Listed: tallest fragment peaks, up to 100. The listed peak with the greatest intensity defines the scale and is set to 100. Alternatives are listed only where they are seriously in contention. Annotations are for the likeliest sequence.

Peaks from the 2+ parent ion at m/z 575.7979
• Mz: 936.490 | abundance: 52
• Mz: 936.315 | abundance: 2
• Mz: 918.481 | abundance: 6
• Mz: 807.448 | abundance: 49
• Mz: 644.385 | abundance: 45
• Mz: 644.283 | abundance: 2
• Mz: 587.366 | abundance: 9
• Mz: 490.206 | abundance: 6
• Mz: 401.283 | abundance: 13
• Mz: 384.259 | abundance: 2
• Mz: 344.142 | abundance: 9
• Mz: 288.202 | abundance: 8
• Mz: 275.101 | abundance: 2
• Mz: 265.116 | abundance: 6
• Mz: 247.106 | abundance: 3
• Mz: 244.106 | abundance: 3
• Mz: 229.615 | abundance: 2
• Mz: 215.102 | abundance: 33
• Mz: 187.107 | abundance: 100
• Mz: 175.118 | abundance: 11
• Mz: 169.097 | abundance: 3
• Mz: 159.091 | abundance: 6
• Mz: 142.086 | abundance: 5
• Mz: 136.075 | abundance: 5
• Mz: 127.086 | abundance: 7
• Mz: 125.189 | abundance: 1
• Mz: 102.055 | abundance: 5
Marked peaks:
102.055: imm(E)
136.075: imm(Y)
159.091: imm(W)
175.118: y1
187.107: a2
215.102: b2
244.106: internal-GW
288.202: y2
344.142: b3
384.259: y3-NH3
401.283: y3
587.366: y4
644.385: y5
807.448: y6
918.481: y7-H2O
936.490: y7
Call: DVEYGWLLR
Probability: 99%
Mods: none; Monoisotopic mass: 1149.5819 Da; Precursor mass error: -0.5 ppm; Bond coverage: 7 of 8; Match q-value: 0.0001; Taxon: Vibrio cholerae

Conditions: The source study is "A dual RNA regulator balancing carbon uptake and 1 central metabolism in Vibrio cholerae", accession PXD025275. Derived from Vibrio cholerae O1 biovar El Tor str. N16961. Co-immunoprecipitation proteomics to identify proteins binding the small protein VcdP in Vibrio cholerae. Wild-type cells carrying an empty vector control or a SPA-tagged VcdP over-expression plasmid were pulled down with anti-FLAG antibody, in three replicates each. Anti-FLAG co-immunoprecipitation from mid-log LB cultures; SP3 cleanup, reduction, alkylation, trypsin digestion; nanoLC on Acclaim PepMap C18 (50 cm) coupled to Q Exactive Plus; Proteome Discoverer SequestHT search. Sample details: material: cell lysate immunoprecipitate; genotype: wild type with SPA-tagged vcdP over-expression plasmid; treatment: anti-FLAG pull-down; medium: LB; time: mid-log phase. Cleaved with trypsin. The spectra come from Q Exactive Plus, and fragmentation was by HCD.